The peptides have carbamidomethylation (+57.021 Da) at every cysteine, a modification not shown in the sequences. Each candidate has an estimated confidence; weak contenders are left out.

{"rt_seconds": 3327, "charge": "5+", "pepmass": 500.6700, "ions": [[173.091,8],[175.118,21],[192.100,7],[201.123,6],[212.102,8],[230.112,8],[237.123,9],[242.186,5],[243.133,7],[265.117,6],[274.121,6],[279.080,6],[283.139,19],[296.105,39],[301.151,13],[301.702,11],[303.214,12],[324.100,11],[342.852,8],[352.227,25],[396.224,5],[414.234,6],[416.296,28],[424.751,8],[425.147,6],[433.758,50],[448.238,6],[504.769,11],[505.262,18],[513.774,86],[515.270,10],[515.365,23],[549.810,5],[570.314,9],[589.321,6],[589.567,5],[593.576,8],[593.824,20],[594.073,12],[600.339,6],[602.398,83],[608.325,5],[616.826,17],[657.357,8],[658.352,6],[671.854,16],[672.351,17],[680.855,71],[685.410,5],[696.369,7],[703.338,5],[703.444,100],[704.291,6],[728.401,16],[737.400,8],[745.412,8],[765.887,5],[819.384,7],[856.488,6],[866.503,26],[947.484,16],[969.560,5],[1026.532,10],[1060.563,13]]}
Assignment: GATAIKDAKIEFDICYTSVLKR (almost certain, 99%)
Modifications: only the fixed ones
Theoretical neutral mass: 2498.3203 Da
Precursor mass error: -2.7 ppm
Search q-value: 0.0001
Protein: Phosphoglycerate mutase 2 (Pgam2, O70250)
Order not shown by the fragments: G1-T3, K6-D7, F12-D13
Fragment ions:
* 175.12 = y1
* 303.21 = y2
* 416.30 = y3
* 515.37 = y4
* 602.40 = y5
* 301.70 = y5++
* 703.44 = y6
* 352.23 = y6++
* 866.50 = y7
* 433.76 = y7++
* 1026.53 = y8
* 513.77 = y8++
* 342.85 = y8+++
* 570.31 = y9++
* 765.89 = y12++
* 230.11 = b3
* 301.15 = b4
* 414.23 = b5
* 657.36 = b7
* 728.40 = b8
* 856.49 = b9
* 969.56 = b10
* 549.81 = b11++
* 680.86 = b13++
* 737.40 = b14++
* 424.75 = y7-H2O++
* 504.77 = y8-H2O++
* 505.26 = y8-NH3++
* 212.10 = b3-H2O
* 283.14 = b4-H2O
* 396.22 = b5-H2O
* 671.85 = b13-H2O++
* 672.35 = b13-NH3++
* 173.09 = internal-AT
* 237.12 = internal-YT-CO
* 242.19 = internal-IK
* 243.13 = internal-IE
* 265.12 = internal-YT
* 274.12 = internal-IC
* 296.11 = internal-CY-CO
* 324.10 = internal-CY
* 425.15 = internal-CYT

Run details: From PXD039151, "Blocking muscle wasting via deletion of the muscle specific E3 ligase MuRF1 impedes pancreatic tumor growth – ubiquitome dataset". Sample from Mus musculus. The proteins underwent trypsin digestion. Spectra were recorded on Orbitrap Fusion Lumos using HCD fragmentation.